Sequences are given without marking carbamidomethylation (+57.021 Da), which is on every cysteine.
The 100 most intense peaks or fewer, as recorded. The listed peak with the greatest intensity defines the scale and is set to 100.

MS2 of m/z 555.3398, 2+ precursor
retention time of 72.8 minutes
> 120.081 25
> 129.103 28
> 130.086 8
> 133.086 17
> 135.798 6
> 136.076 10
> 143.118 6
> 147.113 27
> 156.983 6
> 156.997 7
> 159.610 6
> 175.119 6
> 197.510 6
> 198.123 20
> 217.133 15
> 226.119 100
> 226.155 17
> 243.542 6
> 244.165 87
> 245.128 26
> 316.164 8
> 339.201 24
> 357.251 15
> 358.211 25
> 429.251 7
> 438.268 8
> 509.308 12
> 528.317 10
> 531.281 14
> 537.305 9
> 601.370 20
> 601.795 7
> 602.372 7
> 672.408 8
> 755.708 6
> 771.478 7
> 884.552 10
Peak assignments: 120.081: immonium F | 129.103: y1-H2O | 130.086: y1-NH3 | 147.113: y1 | 198.123: a2 | 217.133: internal-PF-CO | 226.119: b2 | 226.155: y2-H2O | 244.165: y2 | 245.128: internal-PF | 316.164: internal-APF | 339.201: b3 | 357.251: y3 | 358.211: internal-PFL | 429.251: internal-APFL | 438.268: b4 | 509.308: b5 | 601.370: y5 | 602.372: y5 isotope | 672.408: y6 | 771.478: y7 | 884.552: y8
Top candidate: PQIVAPFLPK
Assignment confidence: confident, 99%
Mods: none | Monoisotopic mass: 1108.6645 Da | Precursor mass error: +0.5 ppm | Intensity explained: 80% | Measured neutral mass: 1108.665 Da | Stretches of unproven order: P1-Q2, P6-F7

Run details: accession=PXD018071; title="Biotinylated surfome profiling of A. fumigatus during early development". In terms of species, the sample is from Aspergillus fumigatus CEA10. Sample conditions: strain: CEA10; extract: SDS buffer extract. Digest: trypsin. MS instrument: Q Exactive HF.